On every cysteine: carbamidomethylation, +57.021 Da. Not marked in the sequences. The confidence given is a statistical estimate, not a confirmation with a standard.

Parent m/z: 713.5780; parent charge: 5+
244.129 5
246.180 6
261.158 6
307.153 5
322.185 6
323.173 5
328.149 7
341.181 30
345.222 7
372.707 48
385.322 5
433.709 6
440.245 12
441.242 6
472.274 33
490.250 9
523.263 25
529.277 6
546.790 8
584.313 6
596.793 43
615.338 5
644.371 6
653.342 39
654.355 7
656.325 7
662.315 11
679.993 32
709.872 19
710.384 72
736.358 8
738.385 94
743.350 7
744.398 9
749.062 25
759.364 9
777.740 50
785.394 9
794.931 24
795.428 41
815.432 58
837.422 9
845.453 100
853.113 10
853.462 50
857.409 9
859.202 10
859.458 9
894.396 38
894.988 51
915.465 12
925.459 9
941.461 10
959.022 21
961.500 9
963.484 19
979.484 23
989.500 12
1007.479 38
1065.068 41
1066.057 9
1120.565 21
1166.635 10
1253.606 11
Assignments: y15++ = 845.453, y13++ = 738.385, y19+++ = 710.384, y22+++ = 815.432, y16++ = 894.988, y21+++ = 777.740, y7++ = 372.707, y10++ = 596.793, y19++ = 1065.068, y14++ isotope = 795.428, y11++ = 653.342, b8+ = 894.396, b9+ = 1007.479, internal PDK = 341.181, y9++ = 523.263, y14++ = 794.931, b18-H2O++ = 979.484, y17++ = 959.022, b10+ = 1120.565, y12++ = 709.872, internal PDKV = 440.245, y23+++ = 853.113, y7+ = 744.398, y3+ = 345.222, internal LF = 261.158, internal DK = 244.129
Match: MTM[Oxidation]DKTGLLLLSDPDKVTIGLLFWDGRGEGLR (0.60); else M[Oxidation]TMDKTGLLLLSDPDKVTIGLLFWDGRGEGLR (0.35)
These differ only in where the modification sits.
Neutral mass: 3562.854 Da

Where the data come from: Sample from Homo sapiens. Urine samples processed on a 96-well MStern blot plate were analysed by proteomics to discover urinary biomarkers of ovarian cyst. Peptides were produced with trypsin as the protease. Fragmentation mode: HCD.